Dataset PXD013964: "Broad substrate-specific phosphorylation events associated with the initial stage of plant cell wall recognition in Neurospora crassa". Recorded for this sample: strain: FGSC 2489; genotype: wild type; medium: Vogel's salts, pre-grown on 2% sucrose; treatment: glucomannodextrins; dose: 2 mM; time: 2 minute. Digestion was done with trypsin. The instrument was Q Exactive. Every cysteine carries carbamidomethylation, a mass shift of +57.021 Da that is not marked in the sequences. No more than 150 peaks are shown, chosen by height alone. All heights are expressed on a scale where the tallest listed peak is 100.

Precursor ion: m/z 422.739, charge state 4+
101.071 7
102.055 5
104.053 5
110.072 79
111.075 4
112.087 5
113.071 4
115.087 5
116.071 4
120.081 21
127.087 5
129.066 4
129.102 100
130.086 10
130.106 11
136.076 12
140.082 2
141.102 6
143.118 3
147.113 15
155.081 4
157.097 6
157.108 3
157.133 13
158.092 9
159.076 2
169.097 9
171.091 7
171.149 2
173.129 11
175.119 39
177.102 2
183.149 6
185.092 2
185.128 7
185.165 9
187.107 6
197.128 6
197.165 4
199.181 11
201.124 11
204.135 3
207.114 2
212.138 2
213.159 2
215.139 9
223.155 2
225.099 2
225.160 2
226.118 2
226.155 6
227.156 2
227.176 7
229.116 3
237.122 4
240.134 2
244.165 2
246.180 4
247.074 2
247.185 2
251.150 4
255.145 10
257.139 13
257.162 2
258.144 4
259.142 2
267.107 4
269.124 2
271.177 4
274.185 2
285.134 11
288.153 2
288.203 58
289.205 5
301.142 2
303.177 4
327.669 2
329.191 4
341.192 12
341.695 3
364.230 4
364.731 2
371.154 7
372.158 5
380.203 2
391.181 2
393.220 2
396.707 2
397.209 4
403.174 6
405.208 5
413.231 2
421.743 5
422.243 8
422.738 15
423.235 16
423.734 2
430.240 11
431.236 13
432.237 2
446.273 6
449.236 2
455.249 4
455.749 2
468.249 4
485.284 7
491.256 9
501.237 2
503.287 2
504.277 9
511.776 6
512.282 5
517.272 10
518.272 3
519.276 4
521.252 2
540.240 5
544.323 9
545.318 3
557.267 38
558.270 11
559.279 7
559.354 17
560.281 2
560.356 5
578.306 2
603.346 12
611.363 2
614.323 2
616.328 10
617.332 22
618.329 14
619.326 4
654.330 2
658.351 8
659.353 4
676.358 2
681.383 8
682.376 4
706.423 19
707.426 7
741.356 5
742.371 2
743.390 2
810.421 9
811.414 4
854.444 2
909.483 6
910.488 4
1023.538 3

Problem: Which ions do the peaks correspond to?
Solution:
175.119	y1+
430.240	y4+
517.272	y5+
259.142	y5++
654.330	y6+
327.669	y6++
741.356	y7+
854.444	y8+
511.776	y10++
157.097	b2+
157.108	y1-H2O+
158.092	y1-NH3+
255.145	y2-NH3+
341.192	y3-H2O+
129.102	a2+
422.738	parent++++
269.124	int(NGP)
110.072	immonium H
112.087	immonium R-NH3
111.075	immonium H iso1
130.106	a2+ iso1
512.282	y10++ iso1
518.272	y5+ iso1

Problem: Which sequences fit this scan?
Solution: GVNGPIKPALSHSASPR
Match confidence: 0.90

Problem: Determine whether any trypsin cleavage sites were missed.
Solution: No missed sites.

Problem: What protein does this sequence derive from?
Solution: Transcription factor hoxa13 (NCU07514, U9W3R7), residues 35 to 51.